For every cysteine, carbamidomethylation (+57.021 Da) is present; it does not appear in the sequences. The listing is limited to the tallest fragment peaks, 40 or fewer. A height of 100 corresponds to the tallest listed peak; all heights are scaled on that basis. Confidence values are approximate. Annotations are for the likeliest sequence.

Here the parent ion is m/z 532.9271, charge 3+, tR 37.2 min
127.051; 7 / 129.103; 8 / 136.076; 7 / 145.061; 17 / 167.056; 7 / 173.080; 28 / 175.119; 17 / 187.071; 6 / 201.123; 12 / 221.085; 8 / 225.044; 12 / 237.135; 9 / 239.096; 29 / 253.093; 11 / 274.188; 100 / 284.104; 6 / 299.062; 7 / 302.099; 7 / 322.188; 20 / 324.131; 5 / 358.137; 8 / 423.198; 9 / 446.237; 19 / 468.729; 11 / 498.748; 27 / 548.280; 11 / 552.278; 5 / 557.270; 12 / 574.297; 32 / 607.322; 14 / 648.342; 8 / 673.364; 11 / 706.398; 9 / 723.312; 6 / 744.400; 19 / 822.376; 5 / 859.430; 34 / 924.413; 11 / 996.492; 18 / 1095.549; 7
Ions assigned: 175.119 -> y1 | 274.188 -> y2 | 446.237 -> y4 | 574.297 -> y5 | 673.364 -> y6 | 744.400 -> y7 | 859.430 -> y8 | 996.492 -> y9 | 498.748 -> y9++ | 1095.549 -> y10 | 548.280 -> y10++ | 648.342 -> y12++ | 302.099 -> b3 | 924.413 -> b9 | 557.270 -> y5-NH3 | 145.061 -> a2 | 187.071 -> internal GE | 201.123 -> internal TV | 237.135 -> internal VH | 253.093 -> internal HD | 324.131 -> internal HDA | 423.198 -> internal VHDA
Peptide: DGETVVHDAVQGDVR
Match confidence: 0.99
Calculated monoisotopic mass: 1595.7540 Da | Explained intensity: 67% | Backbone bonds with an ion: 10 of 14 | Protein: Glutamate--tRNA ligase 2 (gltX2, Q57CZ2) | Location: 150-164 | Organism: Brucella abortus

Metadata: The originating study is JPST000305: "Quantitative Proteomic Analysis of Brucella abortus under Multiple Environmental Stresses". This sample is of Brucella abortus origin. Conditions of this sample: strain: 104-M; material: cells. Protein digestion was performed with trypsin. MS used: Q Exactive.